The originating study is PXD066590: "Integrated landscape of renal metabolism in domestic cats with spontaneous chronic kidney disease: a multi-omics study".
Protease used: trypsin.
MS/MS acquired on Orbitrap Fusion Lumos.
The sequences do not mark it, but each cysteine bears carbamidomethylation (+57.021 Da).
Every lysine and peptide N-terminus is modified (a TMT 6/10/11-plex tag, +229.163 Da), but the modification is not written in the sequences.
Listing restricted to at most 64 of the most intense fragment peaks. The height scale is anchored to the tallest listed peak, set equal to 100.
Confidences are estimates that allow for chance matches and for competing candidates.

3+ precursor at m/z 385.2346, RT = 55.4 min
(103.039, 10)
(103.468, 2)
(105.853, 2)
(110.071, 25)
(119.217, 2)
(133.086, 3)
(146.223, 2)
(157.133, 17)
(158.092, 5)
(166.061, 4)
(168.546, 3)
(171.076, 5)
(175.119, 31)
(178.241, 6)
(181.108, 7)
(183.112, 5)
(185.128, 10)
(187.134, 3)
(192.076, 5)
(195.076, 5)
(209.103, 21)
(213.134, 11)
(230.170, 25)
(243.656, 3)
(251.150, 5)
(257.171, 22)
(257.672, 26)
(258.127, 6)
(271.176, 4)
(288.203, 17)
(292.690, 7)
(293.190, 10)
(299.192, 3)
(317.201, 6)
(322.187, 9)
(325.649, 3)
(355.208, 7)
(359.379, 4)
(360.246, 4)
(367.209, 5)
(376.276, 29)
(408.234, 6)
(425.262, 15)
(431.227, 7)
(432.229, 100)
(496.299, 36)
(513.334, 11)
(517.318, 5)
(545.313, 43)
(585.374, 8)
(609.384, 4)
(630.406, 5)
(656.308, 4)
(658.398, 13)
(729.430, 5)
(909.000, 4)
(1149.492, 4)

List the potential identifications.
SDLLAHLR
Reliability: high
Not ruled out: none close

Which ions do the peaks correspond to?
immonium H = 110.071, internal LA-CO = 157.133, y(1)-NH3 = 158.092, y(1) = 175.119, internal AH-CO = 181.108, internal LA = 185.128, internal AH = 209.103, y(3)++ = 213.134, intact tag = 230.170, internal HL = 251.150, y(2)-NH3 = 271.176, y(2) = 288.203, b(1) = 317.201, internal LAH = 322.187, y(3)-NH3 = 408.234, y(3) = 425.262, b(2) = 432.229, y(4) = 496.299, a(3) = 517.318, b(3) = 545.313, y(5) = 609.384, a(4) = 630.406, b(4) = 658.398, b(5) = 729.430

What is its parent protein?
Collagen type VI alpha 3 chain (COL6A3, A0ABI7X184), residues 494 to 501.

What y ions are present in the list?
y1, y2, y3, y4 and y5.

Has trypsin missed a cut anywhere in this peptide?
Missed sites: 0.